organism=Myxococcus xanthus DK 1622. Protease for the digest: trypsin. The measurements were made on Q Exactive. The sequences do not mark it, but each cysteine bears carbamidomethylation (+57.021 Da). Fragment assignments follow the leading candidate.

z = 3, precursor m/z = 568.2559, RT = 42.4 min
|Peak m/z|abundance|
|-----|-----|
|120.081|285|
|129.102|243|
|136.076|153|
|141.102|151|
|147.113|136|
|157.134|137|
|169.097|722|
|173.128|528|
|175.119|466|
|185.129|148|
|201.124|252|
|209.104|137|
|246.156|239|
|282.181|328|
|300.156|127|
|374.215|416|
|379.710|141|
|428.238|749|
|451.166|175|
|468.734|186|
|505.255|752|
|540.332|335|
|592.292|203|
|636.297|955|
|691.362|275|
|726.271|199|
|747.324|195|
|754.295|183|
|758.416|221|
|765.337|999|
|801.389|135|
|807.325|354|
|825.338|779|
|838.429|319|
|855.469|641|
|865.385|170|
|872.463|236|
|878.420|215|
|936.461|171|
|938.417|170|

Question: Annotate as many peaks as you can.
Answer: {"y6": 765.34, "y5": 636.30, "b8": 825.34, "y4": 505.26, "y1": 175.12, "y3": 374.22, "b8-H2O": 807.33, "a2": 129.10, "y2": 246.16, "y7": 878.42, "y6-H2O": 747.32, "b7": 754.30, "b9": 938.42, "internal AI": 185.13, "internal AI-CO": 157.13}

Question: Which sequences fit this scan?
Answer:
#1 VGN(deam)HDETAIEMMQAR (confidence 90%)

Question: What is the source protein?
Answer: Lipoprotein (MXAN_7333, Q1CVX7), residues 74 to 88.

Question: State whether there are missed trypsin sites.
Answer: Count: 0.